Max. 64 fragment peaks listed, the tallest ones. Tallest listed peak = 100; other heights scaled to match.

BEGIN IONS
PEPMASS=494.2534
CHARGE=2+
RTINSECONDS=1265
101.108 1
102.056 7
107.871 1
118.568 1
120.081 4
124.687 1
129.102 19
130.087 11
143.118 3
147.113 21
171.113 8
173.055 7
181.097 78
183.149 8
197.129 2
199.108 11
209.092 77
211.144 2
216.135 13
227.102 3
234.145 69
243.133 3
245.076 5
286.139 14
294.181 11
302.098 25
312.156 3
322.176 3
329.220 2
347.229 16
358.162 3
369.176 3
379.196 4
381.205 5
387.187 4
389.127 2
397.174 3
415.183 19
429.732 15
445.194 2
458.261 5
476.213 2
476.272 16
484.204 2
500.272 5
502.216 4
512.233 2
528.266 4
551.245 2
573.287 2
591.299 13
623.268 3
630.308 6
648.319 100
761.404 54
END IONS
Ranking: {"EPLGDEISK": 0.99}
Mods: none
Molecular formula: C42H70N10O17
Precursor mass error: +0.2 ppm
Intensity explained: 82%
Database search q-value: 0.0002
Observed mass: 986.492 Da
Identified fragments: 147.11 y1; 234.15 y2; 347.23 y3; 476.27 y4; 591.30 y5; 648.32 y6; 761.40 y7; 381.21 y7 2+; 429.73 y8 2+; 227.10 b2; 512.23 b5; 129.10 y1-H2O; 130.09 y1-NH3; 216.14 y2-H2O; 329.22 y3-H2O; 458.26 y4-H2O; 573.29 y5-H2O; 630.31 y6-H2O; 209.09 b2-H2O; 322.18 b3-H2O; 379.20 b4-H2O; 623.27 b6-H2O; 102.06 a1; 199.11 a2; 143.12 internal LG-CO; 171.11 internal LG; 173.06 internal GD; 183.15 internal PL-CO; 211.14 internal PL; 243.13 internal EI; 245.08 internal DE; 286.14 internal LGD; 302.10 internal GDE; 358.16 internal DEI; 415.18 internal LGDE; 445.19 internal DEIS; 101.11 imm K

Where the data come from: Cleavage enzyme: trypsin. Run on Q Exactive HF, fragmented with HCD.